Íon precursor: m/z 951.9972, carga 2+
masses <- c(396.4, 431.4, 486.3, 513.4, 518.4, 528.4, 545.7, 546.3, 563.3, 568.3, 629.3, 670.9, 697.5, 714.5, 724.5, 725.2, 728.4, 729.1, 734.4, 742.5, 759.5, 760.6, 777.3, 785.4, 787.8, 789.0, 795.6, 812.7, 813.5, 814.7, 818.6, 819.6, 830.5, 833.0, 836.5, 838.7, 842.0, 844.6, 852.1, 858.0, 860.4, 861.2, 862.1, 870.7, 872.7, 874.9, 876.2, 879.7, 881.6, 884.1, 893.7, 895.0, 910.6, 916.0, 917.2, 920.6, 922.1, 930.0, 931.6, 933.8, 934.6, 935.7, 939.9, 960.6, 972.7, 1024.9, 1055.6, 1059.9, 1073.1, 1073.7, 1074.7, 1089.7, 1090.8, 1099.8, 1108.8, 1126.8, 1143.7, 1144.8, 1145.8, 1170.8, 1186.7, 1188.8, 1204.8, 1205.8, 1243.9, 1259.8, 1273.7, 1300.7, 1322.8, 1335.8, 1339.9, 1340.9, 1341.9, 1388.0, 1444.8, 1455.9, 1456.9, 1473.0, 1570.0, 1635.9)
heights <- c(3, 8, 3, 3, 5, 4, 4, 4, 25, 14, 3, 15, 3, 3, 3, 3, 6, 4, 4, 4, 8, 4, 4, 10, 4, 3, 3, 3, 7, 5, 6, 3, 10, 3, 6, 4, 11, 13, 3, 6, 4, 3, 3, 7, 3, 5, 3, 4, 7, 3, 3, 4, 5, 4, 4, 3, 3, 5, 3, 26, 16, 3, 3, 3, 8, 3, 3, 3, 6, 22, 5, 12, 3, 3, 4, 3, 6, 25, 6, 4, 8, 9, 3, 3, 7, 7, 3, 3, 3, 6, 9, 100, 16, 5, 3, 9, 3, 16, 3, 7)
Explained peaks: 431.4 = y3, 568.3 = y4, 844.6 = y6, 972.7 = y7, 1073.7 = y8, 1144.8 = y9, 1243.9 = y10, 1340.9 = y11, 670.9 = y11++, 1455.9 = y12, 785.4 = y13++, 842.0 = y14++, 563.3 = b5, 759.5 = b7, 830.5 = b8, 931.6 = b9, 1335.8 = b12, 1473.0 = b13, 1635.9 = b14, 1322.8 = y11-H2O, 546.3 = b5-NH3, 742.5 = b7-NH3, 813.5 = b8-NH3, 1204.8 = b11-H2O, 1444.8 = a13, 760.6 = b7 M+1, 1074.7 = y8 M+1, 1145.8 = y9 M+1, 1341.9 = y11 M+1, 1456.9 = y12 M+1
Peptide call: YGLNDPVATQYLHYLK(+8)
Confidence: secure, 99%
Other contenders: n/a
Modifications: a heavy SILAC label on K16; Formula: C83[13C]6H131N19[15N]2O25; Monoisotopic mass: 1901.9767 Da; Matched intensity: 53%; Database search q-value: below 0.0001; Protein: Oligopeptide transport system permease protein (NWMN_0856, A0A0H3KFE0); Position in protein: 52-67; Species: Staphylococcus aureus; Order not fixed by the main ion series: Y1-G2, Y11-L12, L15-K16

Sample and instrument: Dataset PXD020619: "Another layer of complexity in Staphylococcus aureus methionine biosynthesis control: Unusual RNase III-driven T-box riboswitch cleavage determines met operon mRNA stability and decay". The sample derives from Staphylococcus aureus subsp. aureus str. Newman. Cleavage enzyme: trypsin. Spectra were acquired by CID fragmentation. The fragment scans are low resolution (about ±0.5 m/z).